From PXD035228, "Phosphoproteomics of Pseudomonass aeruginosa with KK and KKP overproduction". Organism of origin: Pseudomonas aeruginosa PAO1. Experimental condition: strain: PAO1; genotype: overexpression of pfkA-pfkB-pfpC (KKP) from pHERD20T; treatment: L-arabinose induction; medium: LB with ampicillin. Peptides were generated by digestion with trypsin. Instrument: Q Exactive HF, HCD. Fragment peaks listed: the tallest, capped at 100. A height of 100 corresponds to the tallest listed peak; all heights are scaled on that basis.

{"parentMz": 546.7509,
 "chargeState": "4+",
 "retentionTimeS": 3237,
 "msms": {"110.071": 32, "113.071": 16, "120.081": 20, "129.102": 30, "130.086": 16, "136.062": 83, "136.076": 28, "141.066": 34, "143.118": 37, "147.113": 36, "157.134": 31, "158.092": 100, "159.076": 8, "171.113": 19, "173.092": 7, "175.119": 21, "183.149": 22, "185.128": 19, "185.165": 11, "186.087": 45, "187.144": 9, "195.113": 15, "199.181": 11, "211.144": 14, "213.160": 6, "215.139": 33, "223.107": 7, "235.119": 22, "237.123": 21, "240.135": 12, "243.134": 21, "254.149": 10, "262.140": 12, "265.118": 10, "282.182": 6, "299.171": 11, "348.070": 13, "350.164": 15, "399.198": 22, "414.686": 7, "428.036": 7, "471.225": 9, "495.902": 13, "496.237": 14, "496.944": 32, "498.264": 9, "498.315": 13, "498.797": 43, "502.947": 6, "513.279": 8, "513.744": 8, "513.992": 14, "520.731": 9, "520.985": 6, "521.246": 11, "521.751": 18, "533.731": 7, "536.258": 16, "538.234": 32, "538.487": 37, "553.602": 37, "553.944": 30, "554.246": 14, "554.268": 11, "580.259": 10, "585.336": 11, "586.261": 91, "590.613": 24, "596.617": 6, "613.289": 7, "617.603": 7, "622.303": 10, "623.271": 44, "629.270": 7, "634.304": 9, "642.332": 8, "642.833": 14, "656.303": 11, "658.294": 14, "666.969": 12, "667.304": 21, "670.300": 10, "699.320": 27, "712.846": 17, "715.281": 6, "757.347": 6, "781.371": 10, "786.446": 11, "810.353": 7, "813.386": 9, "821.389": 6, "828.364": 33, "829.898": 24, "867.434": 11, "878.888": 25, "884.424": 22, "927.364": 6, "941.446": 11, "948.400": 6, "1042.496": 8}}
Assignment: NALEPHIS(ph)AETLEYHHDK, very strong, 99%
Modifications: phosphorylation on S8
Elemental formula: C92H139N26O34P
Precursor mass error: +2.8 ppm
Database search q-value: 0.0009
Observed mass: 2182.974 Da
Order not fixed by the main ion series: N1-A2, P5-E10
What each peak is:
m/z 147.113: y1 +K
m/z 262.140: y2 +D
m/z 399.198: y3 +H
m/z 536.258: y4 +H
m/z 699.320: y5 +Y
m/z 350.164: y5(2+)
m/z 828.364: y6 +E
m/z 414.686: y6(2+)
m/z 941.446: y7 +L
m/z 471.225: y7(2+)
m/z 1042.496: y8 +T
m/z 521.751: y8(2+)
m/z 878.888: y14(2+)
m/z 629.270: y15(3+) +E
m/z 666.969: y16(3+) +L
m/z 186.087: b2 +NA
m/z 299.171: b3 +L
m/z 129.102: y1-18
m/z 130.086: y1-17
m/z 810.353: y6-18
m/z 656.303: y11-98(2+)
m/z 712.846: y12-98(2+)
m/z 781.371: y13-98(2+)
m/z 829.898: y14-98(2+)
m/z 670.300: b12-17(2+)
m/z 158.092: a2
m/z 715.281: internal PHIS(ph)AE
m/z 110.071: imm. H
m/z 136.076: imm. Y
m/z 667.304: y16(3+) iso1